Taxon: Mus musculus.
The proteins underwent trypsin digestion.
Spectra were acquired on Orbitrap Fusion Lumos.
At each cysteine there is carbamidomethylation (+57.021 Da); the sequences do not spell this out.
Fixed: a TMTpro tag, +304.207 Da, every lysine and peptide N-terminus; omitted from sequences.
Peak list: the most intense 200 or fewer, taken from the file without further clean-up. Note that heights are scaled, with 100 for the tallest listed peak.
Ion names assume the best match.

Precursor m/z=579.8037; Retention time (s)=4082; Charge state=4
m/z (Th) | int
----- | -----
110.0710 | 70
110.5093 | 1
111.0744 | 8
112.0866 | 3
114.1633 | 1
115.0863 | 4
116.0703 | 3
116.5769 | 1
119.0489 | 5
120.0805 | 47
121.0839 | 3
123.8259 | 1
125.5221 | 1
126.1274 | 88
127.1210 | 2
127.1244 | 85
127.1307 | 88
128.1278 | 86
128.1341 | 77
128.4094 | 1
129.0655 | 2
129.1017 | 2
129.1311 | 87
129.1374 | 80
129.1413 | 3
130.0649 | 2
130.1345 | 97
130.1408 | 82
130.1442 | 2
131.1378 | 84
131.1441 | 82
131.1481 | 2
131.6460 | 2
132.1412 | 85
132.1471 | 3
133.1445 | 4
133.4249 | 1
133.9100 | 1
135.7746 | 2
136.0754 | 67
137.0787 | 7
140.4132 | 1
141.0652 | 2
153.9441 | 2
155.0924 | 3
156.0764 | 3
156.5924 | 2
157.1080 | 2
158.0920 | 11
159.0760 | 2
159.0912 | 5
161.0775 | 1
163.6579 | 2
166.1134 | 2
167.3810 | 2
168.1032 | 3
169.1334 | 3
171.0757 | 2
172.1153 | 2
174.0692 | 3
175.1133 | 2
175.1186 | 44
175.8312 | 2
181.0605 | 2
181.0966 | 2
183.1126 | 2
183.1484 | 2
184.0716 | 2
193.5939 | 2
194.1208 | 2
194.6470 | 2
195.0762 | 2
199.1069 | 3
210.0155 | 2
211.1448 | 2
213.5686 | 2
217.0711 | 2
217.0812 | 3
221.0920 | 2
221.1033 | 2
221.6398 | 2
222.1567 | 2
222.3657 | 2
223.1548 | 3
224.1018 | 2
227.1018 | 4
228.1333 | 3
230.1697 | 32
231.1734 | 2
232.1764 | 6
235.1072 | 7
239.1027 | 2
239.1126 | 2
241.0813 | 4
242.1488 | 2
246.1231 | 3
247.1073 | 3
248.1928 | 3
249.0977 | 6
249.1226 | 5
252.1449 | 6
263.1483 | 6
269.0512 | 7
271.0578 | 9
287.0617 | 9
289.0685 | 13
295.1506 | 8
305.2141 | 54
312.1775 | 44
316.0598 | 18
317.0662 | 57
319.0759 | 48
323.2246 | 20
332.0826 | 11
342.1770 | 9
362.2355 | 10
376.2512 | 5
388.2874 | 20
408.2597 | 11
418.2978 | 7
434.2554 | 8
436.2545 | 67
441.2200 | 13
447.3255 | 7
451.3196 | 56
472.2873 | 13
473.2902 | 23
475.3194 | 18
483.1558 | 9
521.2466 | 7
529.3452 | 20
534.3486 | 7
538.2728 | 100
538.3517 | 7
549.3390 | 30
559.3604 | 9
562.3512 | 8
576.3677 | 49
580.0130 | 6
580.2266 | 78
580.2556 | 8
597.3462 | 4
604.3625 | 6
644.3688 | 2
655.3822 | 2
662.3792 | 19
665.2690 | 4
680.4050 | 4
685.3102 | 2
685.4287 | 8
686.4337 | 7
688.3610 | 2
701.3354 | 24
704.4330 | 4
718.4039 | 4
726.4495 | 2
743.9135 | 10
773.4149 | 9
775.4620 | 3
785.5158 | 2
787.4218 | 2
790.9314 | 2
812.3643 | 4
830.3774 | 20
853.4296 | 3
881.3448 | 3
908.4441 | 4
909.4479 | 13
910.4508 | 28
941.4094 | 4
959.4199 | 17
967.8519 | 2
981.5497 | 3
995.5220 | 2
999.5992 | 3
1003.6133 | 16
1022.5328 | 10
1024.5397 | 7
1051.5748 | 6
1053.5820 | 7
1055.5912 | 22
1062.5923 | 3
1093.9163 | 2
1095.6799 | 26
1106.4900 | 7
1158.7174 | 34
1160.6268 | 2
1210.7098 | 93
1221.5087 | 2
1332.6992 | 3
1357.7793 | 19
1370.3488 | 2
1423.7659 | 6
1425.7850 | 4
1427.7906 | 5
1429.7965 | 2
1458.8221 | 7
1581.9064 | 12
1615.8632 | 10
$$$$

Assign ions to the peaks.
y1+ +R 175.1186, y2+ +H 312.1775, y2++ 156.5924, y3+ +E 441.2200, y4+ +P 538.2728, y5+ +Y 701.3354, y6+ +E 830.3774, y7+ +E 959.4199, y8+ +F 1106.4900, y9+ +D 1221.5087, b1+ +M 436.2545, b2+ +I 549.3390, b4+ +NK 1095.6799, b5+ +D 1210.7098, b6+ +F 1357.7793, b7++ +E 743.9135, b8+ +E 1615.8632, y1-H2O+ 157.1080, y1-NH3+ 158.0920, y2-NH3+ 295.1506, y4-NH3+ 521.2466, y6-H2O+ 812.3643, y7-H2O+ 941.4094, b5-NH3++ 597.3462, a1+ 408.2597, internal PE-CO 199.1069, internal PE 227.1018, internal IN 228.1333, internal NKD 662.3792, internal INKD 775.4620, imm. H 110.0710, imm. R-NH3 112.0866, imm. F 120.0805, imm. Y 136.0754, whole tag 305.2141, reporter 126.1274, reporter 127.1210, reporter 127.1244, reporter 127.1307, reporter 128.1278, reporter 128.1341, reporter 129.1311, reporter 129.1374, reporter 129.1413, reporter 130.1345, reporter 130.1408, reporter 130.1442, reporter 131.1378, reporter 131.1441, reporter 131.1481, reporter 132.1412, reporter 132.1471, reporter 133.1445, imm. H isotope 111.0744, imm. F isotope 121.0839, imm. Y isotope 137.0787

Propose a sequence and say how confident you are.
MINKDFEEYPEHR (prob. 99%)

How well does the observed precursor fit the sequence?
The error is -0.4 ppm relative to the theoretical m/z of 579.8039.

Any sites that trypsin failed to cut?
The count is 1, after K4.

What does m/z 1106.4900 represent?
The peak at m/z 1106.4900 belongs to y8+, i.e. the last 8 residues (FEEYPEHR), charge 1+.